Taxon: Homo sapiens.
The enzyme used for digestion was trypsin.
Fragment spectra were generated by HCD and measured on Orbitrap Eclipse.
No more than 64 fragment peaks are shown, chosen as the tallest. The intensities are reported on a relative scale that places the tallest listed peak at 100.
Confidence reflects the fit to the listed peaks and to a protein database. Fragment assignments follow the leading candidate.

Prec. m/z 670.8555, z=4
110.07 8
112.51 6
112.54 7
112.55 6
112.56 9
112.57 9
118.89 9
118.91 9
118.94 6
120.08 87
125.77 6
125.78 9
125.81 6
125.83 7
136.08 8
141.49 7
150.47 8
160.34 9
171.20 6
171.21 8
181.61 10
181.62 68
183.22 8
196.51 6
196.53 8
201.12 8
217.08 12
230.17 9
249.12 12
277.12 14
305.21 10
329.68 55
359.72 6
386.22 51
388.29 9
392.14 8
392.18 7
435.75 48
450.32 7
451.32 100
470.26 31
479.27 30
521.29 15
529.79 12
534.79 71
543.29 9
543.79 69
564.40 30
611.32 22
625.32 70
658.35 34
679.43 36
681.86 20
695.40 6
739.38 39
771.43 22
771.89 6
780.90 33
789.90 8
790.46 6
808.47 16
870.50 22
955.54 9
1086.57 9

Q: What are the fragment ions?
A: 451.32 is y1 +K(tmtpro) | 564.40 is y2 +L | 679.43 is y3 +D | 808.47 is y4 +E | 955.54 is y5 +F | 521.29 is b2 +(tmtpro)-SE | 658.35 is b3 +H | 329.68 is b3^2+ | 771.43 is b4 +I | 386.22 is b4^2+ | 870.50 is b5 +V | 435.75 is b5^2+ | 479.27 is b6^2+ +S | 1086.57 is b7 +E | 543.79 is b7^2+ | 625.32 is b8^2+ +Y | 681.86 is b9^2+ +I | 739.38 is b10^2+ +D | 789.90 is b11^2+ +T | 790.46 is y4-H2O | 543.29 is y6-NH3^2+ | 470.26 is b6-H2O^2+ | 534.79 is b7-H2O^2+ | 780.90 is b11-H2O^2+ | 217.08 is SE internal | 249.12 is TF internal | 277.12 is FE internal | 392.14 is FED internal | 392.18 is YID internal | 110.07 is immonium H | 120.08 is immonium F | 136.08 is immonium Y | 305.21 is tag ion

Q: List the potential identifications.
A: (tmtpro)-SEHIVSEYIDTFFEDLK(tmtpro), very high, 99%

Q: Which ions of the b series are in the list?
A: b2, b3, b4, b5, b6, b7, b8, b9, b10 and b11.

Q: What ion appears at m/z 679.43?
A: m/z: 679.43 | Ion: y3 | Description: the last 3 residues (DLK), charge 1+